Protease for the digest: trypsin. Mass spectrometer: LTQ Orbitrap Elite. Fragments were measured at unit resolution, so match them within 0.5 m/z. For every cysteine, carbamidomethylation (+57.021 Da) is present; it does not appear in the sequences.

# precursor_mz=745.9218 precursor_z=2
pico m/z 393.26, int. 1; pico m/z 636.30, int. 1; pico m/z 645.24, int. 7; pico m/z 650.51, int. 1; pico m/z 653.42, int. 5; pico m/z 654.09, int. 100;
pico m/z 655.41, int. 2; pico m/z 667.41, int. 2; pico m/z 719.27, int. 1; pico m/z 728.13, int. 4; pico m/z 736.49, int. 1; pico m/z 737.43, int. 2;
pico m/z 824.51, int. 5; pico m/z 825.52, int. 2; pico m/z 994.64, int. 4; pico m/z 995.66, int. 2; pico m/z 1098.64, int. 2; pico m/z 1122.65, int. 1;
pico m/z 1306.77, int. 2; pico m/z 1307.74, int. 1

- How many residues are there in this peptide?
  Residues: 15.

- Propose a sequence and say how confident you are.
  ALPSQGLSSSAVLEK[Label:2H(4)] (99%)

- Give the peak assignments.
  654.09  y13^2+
994.64  y10
1098.64  b12
667.41  b7
995.66  y10 M+1
393.26  y3

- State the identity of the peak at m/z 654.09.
  m/z 654.09 is due to y13^2+, that is, the last 13 residues (PSQGLSSSAVLEK), charge 2+.

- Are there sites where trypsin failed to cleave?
  No missed sites.